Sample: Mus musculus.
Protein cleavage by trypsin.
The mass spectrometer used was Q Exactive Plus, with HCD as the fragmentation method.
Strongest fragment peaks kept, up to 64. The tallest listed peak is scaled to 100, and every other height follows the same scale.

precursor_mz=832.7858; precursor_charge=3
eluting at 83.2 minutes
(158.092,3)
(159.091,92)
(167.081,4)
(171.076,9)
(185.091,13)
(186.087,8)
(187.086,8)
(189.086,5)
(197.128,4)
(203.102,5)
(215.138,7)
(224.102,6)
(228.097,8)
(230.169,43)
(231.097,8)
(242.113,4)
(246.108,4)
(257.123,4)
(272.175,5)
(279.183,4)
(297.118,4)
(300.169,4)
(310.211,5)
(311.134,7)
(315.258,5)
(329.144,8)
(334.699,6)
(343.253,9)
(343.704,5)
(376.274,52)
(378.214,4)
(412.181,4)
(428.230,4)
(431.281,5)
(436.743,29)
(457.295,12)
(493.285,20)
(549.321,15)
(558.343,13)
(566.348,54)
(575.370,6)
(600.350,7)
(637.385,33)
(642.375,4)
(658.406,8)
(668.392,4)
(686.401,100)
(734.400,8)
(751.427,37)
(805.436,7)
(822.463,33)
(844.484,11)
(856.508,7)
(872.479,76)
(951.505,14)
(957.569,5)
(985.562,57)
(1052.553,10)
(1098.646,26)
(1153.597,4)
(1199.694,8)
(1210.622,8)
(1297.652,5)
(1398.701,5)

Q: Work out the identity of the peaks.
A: 376.274 = y1; 566.348 = y2; 637.385 = y3; 751.427 = y4; 822.463 = y5; 951.505 = y6; 1052.553 = y7; 1153.597 = y8; 1210.622 = y9; 1297.652 = y10; 1398.701 = y11; 343.253 = b1; 457.295 = b2; 558.343 = b3; 686.401 = b4; 872.479 = b5; 985.562 = b6; 1098.646 = b7; 1199.694 = b8; 549.321 = y2-17; 734.400 = y4-17; 805.436 = y5-17; 668.392 = b4-18; 315.258 = a1; 658.406 = a4; 844.484 = a5; 957.569 = a6; 158.092 = int AN-28; 171.076 = int TS-18; 185.091 = int TT-18; 186.087 = int AN; 189.086 = int TS; 197.128 = int LT-18; 203.102 = int TT; 215.138 = int LT; 228.097 = int TSG-18; 231.097 = int TE; 246.108 = int TSG; 257.123 = int ANA; 272.175 = int WL-28; 300.169 = int WL; 428.230 = int QWL; 159.091 = imm W; 230.169 = whole tag

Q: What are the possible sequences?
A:
- [TMT6plex]-INTQWLLTSGTTEANAW[Trp->Kynurenin]K[TMT6plex] (0.90)

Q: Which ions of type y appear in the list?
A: y1, y2, y3, y4, y5, y6, y7, y8, y9, y10 and y11.

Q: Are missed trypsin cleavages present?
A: Count: 0.

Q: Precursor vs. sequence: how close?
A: Referenced to the computed m/z of 832.7881, the error is -2.8 ppm.